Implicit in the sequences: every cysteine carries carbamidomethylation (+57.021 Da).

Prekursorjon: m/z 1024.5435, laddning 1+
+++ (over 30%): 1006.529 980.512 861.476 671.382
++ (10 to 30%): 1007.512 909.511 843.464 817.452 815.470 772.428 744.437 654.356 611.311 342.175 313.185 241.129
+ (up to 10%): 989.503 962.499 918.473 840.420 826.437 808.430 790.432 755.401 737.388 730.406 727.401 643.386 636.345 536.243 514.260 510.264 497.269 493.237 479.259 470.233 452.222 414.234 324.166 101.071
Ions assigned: 1006.529 p-18; 671.382 b6; 1007.512 p-17; 843.464 b8; 815.470 a8; 313.185 b3; 744.437 a7; 772.428 b7; 654.356 b6-17; 611.311 y5; 643.386 a6; 510.264 y4; 755.401 b7-17; 414.234 b4; 101.071 imm. Q; 826.437 b8-17; 493.237 y4-17; 840.420 y7; 497.269 b5-18
Peptide call: LAQTTRTAY (almost certain)
Modifications: none; Calculated mass: 1023.5349 Da; Precursor mass error: +1.3 ppm; Matched intensity: 44%; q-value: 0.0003; Neutral mass: 1023.536 Da; Residues whose order the peaks leave open: L1-A2

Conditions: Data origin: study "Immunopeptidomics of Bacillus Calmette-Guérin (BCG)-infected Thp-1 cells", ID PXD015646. Conditions of this sample: organism: Homo sapiens infected with Mycobacterium bovis BCG; strain: THP-1; material: macrophage-like cells (PMA-differentiated); treatment: infection with BCG-GFP; extract: HLA class I-bound peptides (W6/32 immunoprecipitation); fraction: pooled odd HPLC fractions. Take into account that no protease digestion was applied to these peptides. The spectra were recorded on Orbitrap Fusion Lumos.